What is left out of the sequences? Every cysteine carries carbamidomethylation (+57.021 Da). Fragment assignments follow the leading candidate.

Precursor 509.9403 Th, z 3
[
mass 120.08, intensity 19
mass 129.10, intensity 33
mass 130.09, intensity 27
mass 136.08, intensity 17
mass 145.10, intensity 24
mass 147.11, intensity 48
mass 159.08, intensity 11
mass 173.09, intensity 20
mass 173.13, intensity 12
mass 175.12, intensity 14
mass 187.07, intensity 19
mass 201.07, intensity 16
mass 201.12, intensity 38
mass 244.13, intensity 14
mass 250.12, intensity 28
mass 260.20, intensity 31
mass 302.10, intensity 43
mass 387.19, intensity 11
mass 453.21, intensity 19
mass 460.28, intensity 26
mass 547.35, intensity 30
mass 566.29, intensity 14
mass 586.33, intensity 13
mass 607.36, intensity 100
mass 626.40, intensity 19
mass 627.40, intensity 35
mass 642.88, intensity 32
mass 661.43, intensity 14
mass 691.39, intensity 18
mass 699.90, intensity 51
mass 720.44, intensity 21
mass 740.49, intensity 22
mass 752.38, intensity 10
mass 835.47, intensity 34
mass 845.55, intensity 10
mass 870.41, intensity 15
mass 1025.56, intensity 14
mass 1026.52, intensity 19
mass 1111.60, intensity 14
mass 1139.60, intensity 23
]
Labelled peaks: y1-H2O 129.10, y1-NH3 130.09, immonium Y 136.08, y1 147.11, a2 173.13, b2 201.12, b4 453.21, b5 566.29, y6 752.38
Match: SIHDILPYDVEVK (fairly high)
Chemical formula: C70H110N16O22; Calculated mass: 1526.7981 Da; Error: +0.7 ppm; Matched intensity: 22%; Bonds covered: 5 of 12; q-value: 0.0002; Neutral mass: 1526.799 Da; Termini: one end was not made by the enzyme; Order not fixed by the main ion series: S1-I2, H3-D4, L6-P7, Y8-V12

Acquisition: Digestion enzyme: trypsin. MS2 spectra: HCD, acquired on Orbitrap Exploris 480.